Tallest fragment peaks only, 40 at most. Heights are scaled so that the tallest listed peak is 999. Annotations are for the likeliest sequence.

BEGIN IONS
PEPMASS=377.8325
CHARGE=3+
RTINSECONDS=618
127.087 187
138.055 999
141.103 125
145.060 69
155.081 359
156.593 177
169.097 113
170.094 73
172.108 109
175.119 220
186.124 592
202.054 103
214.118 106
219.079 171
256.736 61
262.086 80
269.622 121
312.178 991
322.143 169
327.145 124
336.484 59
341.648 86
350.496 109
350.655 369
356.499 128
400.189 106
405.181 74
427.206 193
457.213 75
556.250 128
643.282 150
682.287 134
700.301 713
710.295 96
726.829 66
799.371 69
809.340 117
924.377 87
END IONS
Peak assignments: 145.060: internal GS, 155.081: b2-CH4SO, 156.593: y2^2, 175.119: y1, 186.124: internal NV-CO, 214.118: internal NV, 219.079: b2, 262.086: internal M[+15.9949]N, 269.622: y4-H2O^2, 312.178: y2, 322.143: y5^2, 341.648: y6-H2O^2, 350.655: y6^2, 356.499: precursor-CH4SO^3, 400.189: y7^2, 427.206: y3, 457.213: y8^2, 556.250: y4, 643.282: y5, 682.287: y6-H2O, 700.301: y6, 799.371: y7
Plausible peptides:
  AM[+15.9949]NVGSEDHR | 0.99
Molecular formula: C43H70N16O18S | Calculated monoisotopic mass: 1130.4775 Da | Precursor error: -1.6 ppm | Cleavages seen: 8 of 9 | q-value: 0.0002 | Protein match: Serpin domain-containing protein (RvY_04665-1, A0A1D1V2B4) | Residues: 271-280

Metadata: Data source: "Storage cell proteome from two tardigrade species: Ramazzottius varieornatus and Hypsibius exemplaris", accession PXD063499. Species in the dataset: Ramazzottius varieornatus and Hypsibius exemplaris. Recorded for this sample: material: storage cells; treatment: starved 48 h. Digest: trypsin. The peptide ions were fragmented by HCD; the mass spectrometer was Orbitrap Exploris 480.